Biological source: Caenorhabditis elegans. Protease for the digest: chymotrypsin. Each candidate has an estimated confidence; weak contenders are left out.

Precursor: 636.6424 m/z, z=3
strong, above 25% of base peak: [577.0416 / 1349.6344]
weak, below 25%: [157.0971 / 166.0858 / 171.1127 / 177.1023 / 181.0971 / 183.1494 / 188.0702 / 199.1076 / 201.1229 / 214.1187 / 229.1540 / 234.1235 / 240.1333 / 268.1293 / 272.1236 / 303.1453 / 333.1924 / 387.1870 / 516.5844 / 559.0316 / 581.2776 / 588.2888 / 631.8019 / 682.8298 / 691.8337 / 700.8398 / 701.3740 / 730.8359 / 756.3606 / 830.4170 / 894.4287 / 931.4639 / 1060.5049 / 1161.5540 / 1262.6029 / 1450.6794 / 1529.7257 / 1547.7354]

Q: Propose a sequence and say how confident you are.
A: VGGFPTSTTETELREHF (99%)

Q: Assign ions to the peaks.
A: 157.0971 b2, 166.0858 y1, 171.1127 int PT-28, 181.0971 int PT-18, 199.1076 int PT, 214.1187 b3, 303.1453 y2, 387.1870 int PTST, 581.2776 y9(2+), 588.2888 y4, 631.8019 y10(2+), 701.3740 y5, 830.4170 y6, 931.4639 y7, 1060.5049 y8, 1161.5540 y9, 1262.6029 y10, 1349.6344 y11, 1450.6794 y12, 1529.7257 y13-18, 1547.7354 y13

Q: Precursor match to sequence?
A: The deviation from the calculated m/z of 636.6426 is -0.4 ppm.

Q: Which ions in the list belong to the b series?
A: b2 and b3.

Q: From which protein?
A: DAZ protein 1 (daz-1, Q20870), residues 71 to 87.

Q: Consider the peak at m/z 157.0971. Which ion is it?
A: What appears at m/z 157.0971 is b2, namely the first 2 residues (VG), charge 1+.